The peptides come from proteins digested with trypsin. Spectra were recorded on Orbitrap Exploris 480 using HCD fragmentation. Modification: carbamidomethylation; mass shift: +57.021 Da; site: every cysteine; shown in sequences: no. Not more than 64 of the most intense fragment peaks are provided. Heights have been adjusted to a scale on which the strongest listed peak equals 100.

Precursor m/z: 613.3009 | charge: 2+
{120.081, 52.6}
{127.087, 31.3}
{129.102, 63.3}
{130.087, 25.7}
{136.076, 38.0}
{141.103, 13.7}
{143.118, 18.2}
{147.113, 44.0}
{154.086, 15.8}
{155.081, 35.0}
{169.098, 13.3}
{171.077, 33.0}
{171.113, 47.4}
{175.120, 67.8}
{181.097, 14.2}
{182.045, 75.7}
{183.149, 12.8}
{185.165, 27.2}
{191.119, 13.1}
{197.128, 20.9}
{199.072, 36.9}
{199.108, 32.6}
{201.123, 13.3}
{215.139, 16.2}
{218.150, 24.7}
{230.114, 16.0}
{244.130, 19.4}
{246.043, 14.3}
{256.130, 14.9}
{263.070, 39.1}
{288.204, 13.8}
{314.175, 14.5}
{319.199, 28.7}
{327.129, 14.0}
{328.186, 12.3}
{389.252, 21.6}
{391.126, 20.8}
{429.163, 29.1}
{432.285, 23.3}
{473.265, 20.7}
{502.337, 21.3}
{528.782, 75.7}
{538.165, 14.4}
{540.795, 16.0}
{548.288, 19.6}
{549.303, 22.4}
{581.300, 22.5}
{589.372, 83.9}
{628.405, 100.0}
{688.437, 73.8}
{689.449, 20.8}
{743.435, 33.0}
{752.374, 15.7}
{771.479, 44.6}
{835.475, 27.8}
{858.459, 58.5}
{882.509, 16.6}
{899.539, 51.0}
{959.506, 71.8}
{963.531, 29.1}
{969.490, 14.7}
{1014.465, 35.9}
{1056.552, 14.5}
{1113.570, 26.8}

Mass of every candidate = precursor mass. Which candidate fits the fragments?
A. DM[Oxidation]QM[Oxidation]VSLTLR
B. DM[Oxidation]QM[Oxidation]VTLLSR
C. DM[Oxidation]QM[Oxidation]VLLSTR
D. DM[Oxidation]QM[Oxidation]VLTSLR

Choose A, DM[Oxidation]QM[Oxidation]VSLTLR. Counting the matched b and y ions gives 11 for A, 8 for B, 8 for C and 9 for D.

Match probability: 99%
Annotation: y1+ = 175.120, b2-CH4SO+ = 199.072, b2+ = 263.070, y2+ = 288.204, b3-CH4SO+ = 327.129, y3+ = 389.252, b3+ = 391.126, y8-H2O++ = 473.265, y4+ = 502.337, b4+ = 538.165, prec-CH4SO++ = 581.300, y5+ = 589.372, y6+ = 688.437, y7-CH4SO+ = 771.479, y7+ = 835.475, y8-CH4SO+ = 899.539, y8+ = 963.531